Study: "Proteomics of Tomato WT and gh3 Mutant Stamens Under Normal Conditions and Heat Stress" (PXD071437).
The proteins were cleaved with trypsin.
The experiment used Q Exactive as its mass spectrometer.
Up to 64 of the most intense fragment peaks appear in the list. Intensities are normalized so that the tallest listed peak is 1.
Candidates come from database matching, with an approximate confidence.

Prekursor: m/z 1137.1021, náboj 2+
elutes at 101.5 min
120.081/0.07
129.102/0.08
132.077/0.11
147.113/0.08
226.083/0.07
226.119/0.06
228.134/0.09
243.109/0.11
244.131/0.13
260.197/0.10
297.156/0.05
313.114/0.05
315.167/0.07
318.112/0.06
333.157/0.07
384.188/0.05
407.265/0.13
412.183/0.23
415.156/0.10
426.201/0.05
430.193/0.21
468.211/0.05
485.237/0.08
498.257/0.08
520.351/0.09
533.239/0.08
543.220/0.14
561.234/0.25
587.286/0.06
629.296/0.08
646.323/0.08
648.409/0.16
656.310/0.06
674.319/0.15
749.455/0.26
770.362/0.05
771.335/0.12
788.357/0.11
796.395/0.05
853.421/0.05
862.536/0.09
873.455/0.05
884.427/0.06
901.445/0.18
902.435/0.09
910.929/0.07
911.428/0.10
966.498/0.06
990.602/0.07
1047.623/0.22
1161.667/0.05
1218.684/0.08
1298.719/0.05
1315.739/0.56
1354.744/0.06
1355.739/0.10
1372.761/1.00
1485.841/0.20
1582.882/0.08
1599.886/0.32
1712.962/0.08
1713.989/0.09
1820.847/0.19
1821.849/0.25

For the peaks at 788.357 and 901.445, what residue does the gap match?
The peaks are 113.088 apart, matching leucine or isoleucine (L/I) with residue mass 113.084.

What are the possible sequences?
1. SGVADMINLGPGNGGAITGALFLK - firm

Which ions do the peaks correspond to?
ion	m/z
y1	147.113
y2	260.197
y3	407.265
y4	520.351
y6	648.409
y7	749.455
y8	862.536
y10	990.602
y11	1047.623
y12	1161.667
y13	1218.684
y14	1315.739
y15	1372.761
y16	1485.841
y17	1599.886
y18	1712.962
b3	244.131
b4	315.167
b5	430.193
b6	561.234
b7	674.319
b8	788.357
b9	901.445
y1-H2O	129.102
y14-NH3	1298.719
y15-H2O	1354.744
y15-NH3	1355.739
b3-H2O	226.119
b4-H2O	297.156
b5-H2O	412.183
b6-H2O	543.220
b7-H2O	656.310
b8-NH3	771.335
b9-NH3	884.427
a6	533.239
a7	646.323
a9	873.455
int IN	228.134
int ADM	318.112
imm F	120.081

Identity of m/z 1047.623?
You are looking at y11 at m/z 1047.623, which corresponds to the last 11 residues (GGAITGALFLK), charge 1+.